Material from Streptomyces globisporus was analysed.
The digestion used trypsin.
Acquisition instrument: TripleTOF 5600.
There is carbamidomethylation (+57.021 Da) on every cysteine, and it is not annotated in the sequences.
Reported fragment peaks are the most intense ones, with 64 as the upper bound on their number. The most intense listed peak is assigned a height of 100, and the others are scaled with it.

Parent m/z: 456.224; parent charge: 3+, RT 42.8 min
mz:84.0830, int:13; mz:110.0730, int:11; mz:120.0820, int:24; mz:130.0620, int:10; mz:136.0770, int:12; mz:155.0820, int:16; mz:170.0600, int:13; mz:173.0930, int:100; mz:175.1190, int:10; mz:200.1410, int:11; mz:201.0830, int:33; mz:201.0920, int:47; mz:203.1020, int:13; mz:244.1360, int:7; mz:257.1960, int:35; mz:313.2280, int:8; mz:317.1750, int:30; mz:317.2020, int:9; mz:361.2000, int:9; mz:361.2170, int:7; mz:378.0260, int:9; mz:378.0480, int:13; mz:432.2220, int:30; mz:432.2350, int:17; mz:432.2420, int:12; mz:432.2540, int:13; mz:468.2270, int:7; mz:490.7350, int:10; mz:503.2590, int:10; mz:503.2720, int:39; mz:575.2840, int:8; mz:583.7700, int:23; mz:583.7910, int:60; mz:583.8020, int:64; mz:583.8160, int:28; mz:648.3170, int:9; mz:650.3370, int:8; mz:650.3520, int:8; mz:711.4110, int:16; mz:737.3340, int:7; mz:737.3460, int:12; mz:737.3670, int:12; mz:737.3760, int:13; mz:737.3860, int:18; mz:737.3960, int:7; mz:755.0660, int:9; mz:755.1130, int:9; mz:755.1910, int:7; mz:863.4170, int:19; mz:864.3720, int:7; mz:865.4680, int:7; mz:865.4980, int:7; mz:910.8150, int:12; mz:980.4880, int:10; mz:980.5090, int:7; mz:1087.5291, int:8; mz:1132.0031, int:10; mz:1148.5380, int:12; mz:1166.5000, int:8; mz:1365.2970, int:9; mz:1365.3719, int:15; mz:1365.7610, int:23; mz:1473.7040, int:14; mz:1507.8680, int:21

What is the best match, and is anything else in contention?
AEWDKSFAAWR
P(correct): 0.99

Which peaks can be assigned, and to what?
F immonium: 120.0820
a2: 173.0930
y1: 175.1190
b2: 201.0830
y2: 361.2000
y3: 432.2350
y4: 503.2720
y9-NH3^2: 575.2840
y9^2: 583.7910
y10^2: 648.3170
y5: 650.3370
y6: 737.3760
b7: 864.3720
y7: 865.4680
y8: 980.4880

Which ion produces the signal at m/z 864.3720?
m/z 864.3720: b7, the first 7 residues (AEWDKSF), charge 1+.

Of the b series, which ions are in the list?
b2 and b7.